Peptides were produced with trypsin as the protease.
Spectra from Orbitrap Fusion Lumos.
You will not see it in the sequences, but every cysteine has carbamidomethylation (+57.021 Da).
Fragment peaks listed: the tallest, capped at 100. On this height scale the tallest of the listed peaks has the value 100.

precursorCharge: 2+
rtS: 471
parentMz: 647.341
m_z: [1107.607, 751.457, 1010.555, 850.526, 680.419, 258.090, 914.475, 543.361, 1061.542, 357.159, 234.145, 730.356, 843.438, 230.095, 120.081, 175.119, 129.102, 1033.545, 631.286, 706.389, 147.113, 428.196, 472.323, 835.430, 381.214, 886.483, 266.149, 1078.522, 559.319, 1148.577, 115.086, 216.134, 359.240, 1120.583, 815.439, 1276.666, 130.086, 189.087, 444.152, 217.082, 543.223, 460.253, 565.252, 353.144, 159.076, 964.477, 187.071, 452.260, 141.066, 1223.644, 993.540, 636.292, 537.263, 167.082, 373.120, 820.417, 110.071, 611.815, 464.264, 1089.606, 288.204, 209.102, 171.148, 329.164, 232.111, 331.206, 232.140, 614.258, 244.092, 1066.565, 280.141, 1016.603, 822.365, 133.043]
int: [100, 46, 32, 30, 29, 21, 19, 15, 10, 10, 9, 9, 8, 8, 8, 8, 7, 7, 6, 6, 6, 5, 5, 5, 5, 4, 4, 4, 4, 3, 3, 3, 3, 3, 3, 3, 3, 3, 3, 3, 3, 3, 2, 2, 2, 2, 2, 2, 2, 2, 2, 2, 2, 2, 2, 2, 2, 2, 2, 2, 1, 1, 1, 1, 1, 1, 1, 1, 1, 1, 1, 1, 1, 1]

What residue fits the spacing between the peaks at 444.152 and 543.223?
With a residue mass of 99.068, valine (V) matches the gap of 99.071.

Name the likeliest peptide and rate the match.
  ADPCVAHALALR [0.99]

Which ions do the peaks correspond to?
110.07 -> imm. H; 133.04 -> imm. C(cam); 159.08 -> a2; 175.12 -> y1; 187.07 -> b2; 209.10 -> internal-AH; 230.10 -> internal-PC-CO; 258.09 -> internal-PC; 280.14 -> internal-AHA; 288.20 -> y2; 357.16 -> internal-PCV; 359.24 -> y3; 373.12 -> internal-DPC; 428.20 -> internal-PCVA; 444.15 -> b4; 472.32 -> y4; 543.22 -> b5; 543.36 -> y5; 565.25 -> internal-PCVAH; 611.82 -> y11^2; 614.26 -> b6; 636.29 -> internal-PCVAHA; 680.42 -> y6; 751.46 -> y7; 850.53 -> y8; 1010.56 -> y9; 1107.61 -> y10

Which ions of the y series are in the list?
y1, y2, y3, y4, y5, y6, y7, y8, y9, y10 and y11.

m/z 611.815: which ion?
mz=611.815; ion=y11^2; description=the last 11 residues (DPCVAHALALR), charge 2+